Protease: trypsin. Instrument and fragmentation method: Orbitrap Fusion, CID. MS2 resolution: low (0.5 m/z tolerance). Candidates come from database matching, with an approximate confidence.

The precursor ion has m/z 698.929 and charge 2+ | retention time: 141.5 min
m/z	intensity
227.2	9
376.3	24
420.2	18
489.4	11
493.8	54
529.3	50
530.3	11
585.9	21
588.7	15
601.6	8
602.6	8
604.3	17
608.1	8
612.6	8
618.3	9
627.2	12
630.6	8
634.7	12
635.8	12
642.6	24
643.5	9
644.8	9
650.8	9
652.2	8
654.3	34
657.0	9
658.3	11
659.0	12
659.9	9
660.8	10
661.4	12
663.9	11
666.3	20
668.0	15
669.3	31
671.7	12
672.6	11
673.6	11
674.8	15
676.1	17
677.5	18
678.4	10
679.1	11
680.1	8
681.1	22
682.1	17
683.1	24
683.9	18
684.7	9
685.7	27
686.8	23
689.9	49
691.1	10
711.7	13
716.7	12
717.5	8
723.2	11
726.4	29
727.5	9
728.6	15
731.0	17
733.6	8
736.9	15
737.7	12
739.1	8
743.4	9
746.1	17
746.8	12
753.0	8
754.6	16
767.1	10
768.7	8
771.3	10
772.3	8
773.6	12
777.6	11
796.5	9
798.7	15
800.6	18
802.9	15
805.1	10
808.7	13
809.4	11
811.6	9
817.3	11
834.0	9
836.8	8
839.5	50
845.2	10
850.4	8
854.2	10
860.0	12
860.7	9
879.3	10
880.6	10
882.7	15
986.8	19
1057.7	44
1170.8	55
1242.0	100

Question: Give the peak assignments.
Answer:
227.2,y(2)
728.6,y(7)
669.3,b(5)
726.4,b(6)
839.5,b(7)
1057.7,b(9)
1170.8,b(10)
1242.0,b(11)
689.9,parent-H2O++
727.5,b(6) iso1

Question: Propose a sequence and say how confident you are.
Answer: (tmt)-GLVGIGLFALAH
Conf.: 99%
Other possibilities: none close

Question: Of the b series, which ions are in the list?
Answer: b5, b6, b7, b9, b10 and b11.